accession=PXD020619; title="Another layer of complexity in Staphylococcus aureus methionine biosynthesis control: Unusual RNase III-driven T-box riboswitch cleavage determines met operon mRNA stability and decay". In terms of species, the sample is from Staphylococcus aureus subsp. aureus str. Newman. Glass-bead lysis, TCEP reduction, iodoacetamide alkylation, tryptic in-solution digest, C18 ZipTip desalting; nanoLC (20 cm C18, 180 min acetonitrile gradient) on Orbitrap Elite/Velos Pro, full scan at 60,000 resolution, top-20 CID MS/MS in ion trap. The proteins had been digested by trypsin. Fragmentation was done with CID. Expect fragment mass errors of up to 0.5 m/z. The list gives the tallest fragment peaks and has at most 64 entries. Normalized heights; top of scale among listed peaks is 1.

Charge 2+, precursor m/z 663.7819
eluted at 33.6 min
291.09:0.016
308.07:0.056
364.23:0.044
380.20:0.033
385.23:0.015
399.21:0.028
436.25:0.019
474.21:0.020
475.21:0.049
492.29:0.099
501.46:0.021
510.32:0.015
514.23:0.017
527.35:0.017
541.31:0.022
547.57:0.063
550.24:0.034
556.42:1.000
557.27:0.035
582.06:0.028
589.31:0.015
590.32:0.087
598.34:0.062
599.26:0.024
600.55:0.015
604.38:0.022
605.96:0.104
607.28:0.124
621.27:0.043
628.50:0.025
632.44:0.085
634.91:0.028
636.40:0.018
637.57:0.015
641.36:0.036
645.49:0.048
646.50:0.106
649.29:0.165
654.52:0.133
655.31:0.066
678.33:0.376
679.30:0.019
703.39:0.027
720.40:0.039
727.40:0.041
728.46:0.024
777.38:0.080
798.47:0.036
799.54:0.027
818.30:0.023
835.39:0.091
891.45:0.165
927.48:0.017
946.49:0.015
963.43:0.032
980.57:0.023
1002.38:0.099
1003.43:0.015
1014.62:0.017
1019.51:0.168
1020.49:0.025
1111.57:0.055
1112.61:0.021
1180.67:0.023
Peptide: FC[Carbamidomethyl]QNVADQGC[Carbamidomethyl]K, 99%
PTMs: carbamidomethylation on C2 and carbamidomethylation on C10
Precursor mass error: -0.0 ppm
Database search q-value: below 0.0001
Source protein: UDP-N-acetylmuramoyl-L-alanyl-D-glutamate--L-lysine ligase (murE, P65479)
Position in protein: 52-62
Protein's organism: Staphylococcus aureus
Neutral mass: 1325.549 Da
Peak identities:
b2: 308.07
y3: 364.23
b3: 436.25
y4-H2O: 474.21
y4-NH3: 475.21
y4: 492.29
b4: 550.24
y5-H2O: 589.31
y10++ or y5-NH3: 590.32
y5: 607.28
a5: 621.27
b5-NH3: 632.44
b5: 649.29
p-H2O++: 654.52
y6: 678.33
y6 isotope: 679.30
b6-NH3: 703.39
b6: 720.40
y7: 777.38
b7-NH3: 818.30
b7: 835.39
y8: 891.45
b8: 963.43
b9-H2O or y9-NH3: 1002.38
y9: 1019.51
b9: 1020.49